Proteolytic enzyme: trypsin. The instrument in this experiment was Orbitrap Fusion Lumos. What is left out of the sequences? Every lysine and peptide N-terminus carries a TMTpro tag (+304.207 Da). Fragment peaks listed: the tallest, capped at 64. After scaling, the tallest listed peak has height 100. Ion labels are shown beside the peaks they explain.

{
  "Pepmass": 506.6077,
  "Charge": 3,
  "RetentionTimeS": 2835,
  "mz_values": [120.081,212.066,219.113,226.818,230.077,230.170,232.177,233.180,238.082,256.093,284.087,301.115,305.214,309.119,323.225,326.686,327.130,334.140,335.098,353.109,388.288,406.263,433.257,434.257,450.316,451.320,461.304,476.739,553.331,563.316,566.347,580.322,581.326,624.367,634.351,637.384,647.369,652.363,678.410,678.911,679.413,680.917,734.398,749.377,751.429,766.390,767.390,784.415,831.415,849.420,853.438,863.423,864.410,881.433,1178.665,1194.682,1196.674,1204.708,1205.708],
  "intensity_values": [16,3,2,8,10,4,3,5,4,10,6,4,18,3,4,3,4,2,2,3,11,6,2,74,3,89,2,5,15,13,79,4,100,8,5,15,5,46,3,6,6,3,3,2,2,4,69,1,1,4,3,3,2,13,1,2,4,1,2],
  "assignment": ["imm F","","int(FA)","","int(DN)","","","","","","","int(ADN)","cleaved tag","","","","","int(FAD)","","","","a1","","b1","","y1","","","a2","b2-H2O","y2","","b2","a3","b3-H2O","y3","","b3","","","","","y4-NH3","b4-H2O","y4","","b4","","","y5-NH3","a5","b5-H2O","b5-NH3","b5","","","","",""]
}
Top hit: EFADNADK (high, 99%)
Chemical formula: C54[13C]14H106N12[15N]4O22
Calculated monoisotopic mass: 1516.8019 Da
Mass error: -0.4 ppm
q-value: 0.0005